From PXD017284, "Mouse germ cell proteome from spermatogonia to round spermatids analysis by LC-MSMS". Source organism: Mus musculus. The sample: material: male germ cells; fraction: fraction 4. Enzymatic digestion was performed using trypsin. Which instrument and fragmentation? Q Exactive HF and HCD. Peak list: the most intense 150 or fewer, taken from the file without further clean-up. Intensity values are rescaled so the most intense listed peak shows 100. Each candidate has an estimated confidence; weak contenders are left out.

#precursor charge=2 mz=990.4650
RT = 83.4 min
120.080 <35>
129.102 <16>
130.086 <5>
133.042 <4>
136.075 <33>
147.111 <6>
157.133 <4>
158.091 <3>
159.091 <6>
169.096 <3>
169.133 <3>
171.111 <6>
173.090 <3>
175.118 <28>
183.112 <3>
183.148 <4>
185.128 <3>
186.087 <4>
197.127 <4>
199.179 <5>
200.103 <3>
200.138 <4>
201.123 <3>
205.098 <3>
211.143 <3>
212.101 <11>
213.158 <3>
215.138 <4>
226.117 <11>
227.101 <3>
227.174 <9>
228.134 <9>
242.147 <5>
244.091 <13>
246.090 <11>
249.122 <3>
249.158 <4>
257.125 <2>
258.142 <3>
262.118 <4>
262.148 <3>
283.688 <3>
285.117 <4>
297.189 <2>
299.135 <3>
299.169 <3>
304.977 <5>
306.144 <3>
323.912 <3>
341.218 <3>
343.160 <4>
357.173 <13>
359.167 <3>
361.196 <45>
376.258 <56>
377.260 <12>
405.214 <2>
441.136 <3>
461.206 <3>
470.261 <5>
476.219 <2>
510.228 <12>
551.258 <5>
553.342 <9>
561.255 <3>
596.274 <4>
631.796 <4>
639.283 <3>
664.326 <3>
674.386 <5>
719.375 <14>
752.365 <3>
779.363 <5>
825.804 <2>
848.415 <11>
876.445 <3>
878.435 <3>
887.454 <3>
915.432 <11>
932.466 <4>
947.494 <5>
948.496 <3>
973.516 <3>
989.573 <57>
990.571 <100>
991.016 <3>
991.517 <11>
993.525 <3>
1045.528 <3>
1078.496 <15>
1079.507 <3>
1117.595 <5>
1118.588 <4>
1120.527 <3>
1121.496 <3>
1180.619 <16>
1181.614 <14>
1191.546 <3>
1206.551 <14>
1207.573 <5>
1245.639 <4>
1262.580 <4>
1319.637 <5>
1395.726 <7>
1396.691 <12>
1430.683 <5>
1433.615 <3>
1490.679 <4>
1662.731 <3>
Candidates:
  FGIGDGNLQYYLYN(deam)WR | secure
Formula: C94H126N22O26
Theoretical neutral mass: 1978.9214 Da
Error: -3.0 ppm
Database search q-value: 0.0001
Assignments:
175.118 y_1
361.196 y_2
476.219 y_3
639.283 y_4
752.365 y_5
915.432 y_6
1078.496 y_7
1206.551 y_8
1319.637 y_9
1490.679 y_11
1662.731 y_13
205.098 b_2
158.091 y_1-NH3
228.134 GIG internal
343.160 GIGD internal
405.214 LQY internal
120.080 F immonium
136.075 Y immonium
159.091 W immonium
1079.507 y_7 iso1